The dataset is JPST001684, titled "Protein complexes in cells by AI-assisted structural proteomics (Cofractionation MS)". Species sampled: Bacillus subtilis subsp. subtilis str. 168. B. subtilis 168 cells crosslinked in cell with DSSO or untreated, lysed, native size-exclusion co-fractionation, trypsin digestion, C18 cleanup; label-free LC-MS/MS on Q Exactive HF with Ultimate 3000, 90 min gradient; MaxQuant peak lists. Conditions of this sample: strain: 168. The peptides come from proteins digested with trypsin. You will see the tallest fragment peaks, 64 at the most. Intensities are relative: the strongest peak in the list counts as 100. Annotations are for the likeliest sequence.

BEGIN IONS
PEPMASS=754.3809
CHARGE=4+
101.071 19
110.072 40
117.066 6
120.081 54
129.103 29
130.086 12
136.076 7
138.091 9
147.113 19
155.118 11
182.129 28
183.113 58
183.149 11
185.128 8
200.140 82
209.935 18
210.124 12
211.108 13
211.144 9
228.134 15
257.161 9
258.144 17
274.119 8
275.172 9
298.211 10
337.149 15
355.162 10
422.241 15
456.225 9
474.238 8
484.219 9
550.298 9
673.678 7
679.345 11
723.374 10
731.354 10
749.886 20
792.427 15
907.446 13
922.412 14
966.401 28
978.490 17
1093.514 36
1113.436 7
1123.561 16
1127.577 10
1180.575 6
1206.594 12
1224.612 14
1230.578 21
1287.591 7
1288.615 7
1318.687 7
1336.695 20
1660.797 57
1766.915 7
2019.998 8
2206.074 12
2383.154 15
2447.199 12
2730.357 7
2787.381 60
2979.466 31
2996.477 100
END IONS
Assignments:
  147.113 y1
  275.172 y2
  138.091 y2²⁺
  422.241 y3
  550.298 y4
  679.345 y5
  792.427 y6
  907.446 y7
  978.490 y8
  1093.514 y9
  1230.578 y10
  1287.591 y11
  484.219 y12³⁺
  1660.797 y14
  2383.154 y21
  2730.357 y24
  2787.381 y25
  228.134 b2
  129.103 y1-H2O
  130.086 y1-NH3
  258.144 y2-NH3
  210.124 b2-H2O
  211.108 b2-NH3
  355.162 b4-NH3
  1123.561 b11-NH3
  1224.612 b12-NH3
  1336.695 b13-H2O
  1766.915 b17-H2O
  2019.998 b19-NH3
  2206.074 b21-NH3
  2447.199 b23-H2O
  1288.615 b24-NH3²⁺
  101.071 a1
  200.140 a2
  257.161 a3
  749.886 precursor-H2O⁴⁺
  183.149 LP-CO internal
  211.144 LP internal
  110.072 imm(H)
  120.081 imm(F)
  136.076 imm(Y)
Best match: QVGSFLGKGEHTLPIYGHDADIEQFQK - 99%
Modifications: none; Elemental formula: C136H204N36O42; Mass error: +0.4 ppm; Intensity explained: 65%; Protein match: Probable metallo-hydrolase YhfI (yhfI, O07607); Organism: Bacillus subtilis; Order not shown by the fragments: Q1-V2, S4-L6, G7-L13, P14-I15